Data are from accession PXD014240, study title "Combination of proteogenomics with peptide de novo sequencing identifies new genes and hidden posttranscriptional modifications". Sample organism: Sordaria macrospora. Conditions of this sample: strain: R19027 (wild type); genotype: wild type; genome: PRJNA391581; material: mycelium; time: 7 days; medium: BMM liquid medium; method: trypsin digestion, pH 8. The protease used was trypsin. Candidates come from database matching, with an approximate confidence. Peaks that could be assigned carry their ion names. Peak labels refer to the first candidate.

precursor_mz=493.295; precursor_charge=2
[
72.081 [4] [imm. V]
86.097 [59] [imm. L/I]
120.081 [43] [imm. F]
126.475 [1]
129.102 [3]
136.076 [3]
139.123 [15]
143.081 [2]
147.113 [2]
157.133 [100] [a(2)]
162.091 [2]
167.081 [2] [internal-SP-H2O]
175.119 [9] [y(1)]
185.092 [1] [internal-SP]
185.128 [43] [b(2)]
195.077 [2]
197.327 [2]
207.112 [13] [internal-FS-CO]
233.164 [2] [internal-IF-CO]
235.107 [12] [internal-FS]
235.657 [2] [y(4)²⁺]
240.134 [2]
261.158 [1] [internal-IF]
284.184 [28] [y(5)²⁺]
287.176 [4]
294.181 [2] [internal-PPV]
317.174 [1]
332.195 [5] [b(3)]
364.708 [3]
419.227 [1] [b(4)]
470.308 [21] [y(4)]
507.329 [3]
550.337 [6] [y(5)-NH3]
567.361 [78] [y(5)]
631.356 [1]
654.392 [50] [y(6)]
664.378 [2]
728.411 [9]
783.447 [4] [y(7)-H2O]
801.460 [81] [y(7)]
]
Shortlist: {"AIFSPPVVR": "very high"}
Chemical formula: C47H76N12O11; Intensity explained: 91%; Bond coverage: 5 of 8; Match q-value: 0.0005; Protein match: tRNA (guanine(37)-N1)-methyltransferase (TRM5, A0A8S8ZZ40); Taxon: Sordaria macrospora; Termini: one end was not made by the enzyme; Residues whose order the peaks leave open: A1-I2, P6-V8